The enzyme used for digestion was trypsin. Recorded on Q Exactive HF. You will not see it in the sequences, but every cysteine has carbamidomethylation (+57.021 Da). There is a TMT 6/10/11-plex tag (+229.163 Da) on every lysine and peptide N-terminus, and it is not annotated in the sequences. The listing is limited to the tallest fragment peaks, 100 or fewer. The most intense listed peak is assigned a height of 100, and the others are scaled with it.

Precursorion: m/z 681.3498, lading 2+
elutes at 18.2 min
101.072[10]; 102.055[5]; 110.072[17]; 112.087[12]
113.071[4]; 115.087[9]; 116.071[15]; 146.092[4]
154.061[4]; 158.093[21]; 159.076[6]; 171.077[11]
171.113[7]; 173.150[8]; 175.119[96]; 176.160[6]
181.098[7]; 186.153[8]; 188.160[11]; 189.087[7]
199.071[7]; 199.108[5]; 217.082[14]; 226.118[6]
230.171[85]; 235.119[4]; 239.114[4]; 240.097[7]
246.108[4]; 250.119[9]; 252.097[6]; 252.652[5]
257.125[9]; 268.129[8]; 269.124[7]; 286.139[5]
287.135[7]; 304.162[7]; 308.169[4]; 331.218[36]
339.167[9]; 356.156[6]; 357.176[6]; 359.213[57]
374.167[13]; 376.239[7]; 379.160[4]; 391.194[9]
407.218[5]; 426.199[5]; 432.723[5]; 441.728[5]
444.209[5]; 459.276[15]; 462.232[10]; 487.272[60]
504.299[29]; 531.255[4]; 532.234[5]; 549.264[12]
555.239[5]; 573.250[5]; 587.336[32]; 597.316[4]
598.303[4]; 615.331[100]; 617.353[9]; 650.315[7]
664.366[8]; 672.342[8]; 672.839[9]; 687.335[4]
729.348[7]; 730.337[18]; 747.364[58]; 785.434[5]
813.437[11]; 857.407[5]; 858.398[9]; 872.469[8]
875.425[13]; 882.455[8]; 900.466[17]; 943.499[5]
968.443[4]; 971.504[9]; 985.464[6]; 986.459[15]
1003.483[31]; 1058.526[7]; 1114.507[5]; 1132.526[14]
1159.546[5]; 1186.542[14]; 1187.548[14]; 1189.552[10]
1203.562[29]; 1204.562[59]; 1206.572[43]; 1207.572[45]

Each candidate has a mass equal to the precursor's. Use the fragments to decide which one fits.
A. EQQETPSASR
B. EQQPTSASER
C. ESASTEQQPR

The answer is B. Matching the b and y ions to the spectrum gives 7 for A, 16 for B and 3 for C.

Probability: 0.99
Peak labels:
  175.119 y1
  304.162 y2
  391.194 y3
  462.232 y4
  549.264 y5
  650.315 y6
  747.364 y7
  875.425 y8
  1003.483 y9
  359.213 b1
  487.272 b2
  615.331 b3
  813.437 b5
  900.466 b6
  971.504 b7
  1058.526 b8
  158.093 y1-NH3
  287.135 y2-NH3
  374.167 y3-NH3
  531.255 y5-H2O
  532.234 y5-NH3
  729.348 y7-H2O
  730.337 y7-NH3
  857.407 y8-H2O
  858.398 y8-NH3
  985.464 y9-H2O
  986.459 y9-NH3
  597.316 b3-H2O
  598.303 b3-NH3
  882.455 b6-H2O
  331.218 a1
  459.276 a2
  587.336 a3
  785.434 a5
  872.469 a6
  672.342 precursor-H2O^2
  672.839 precursor-NH3^2
  159.076 internal SA
  171.077 internal TS-H2O
  171.113 internal PT-CO
  181.098 internal PT-H2O
  189.087 internal TS
  199.071 internal SE-H2O
  199.108 internal PT
  217.082 internal SE
  226.118 internal QP
  246.108 internal SAS
  257.125 internal QQ
  268.129 internal PTS-H2O
  286.139 internal PTS
  357.176 internal PTSA
  444.209 internal PTSAS
  573.250 internal PTSASE
  101.072 imm. Q
  102.055 imm. E
  112.087 imm. R-NH3
  230.171 intact tag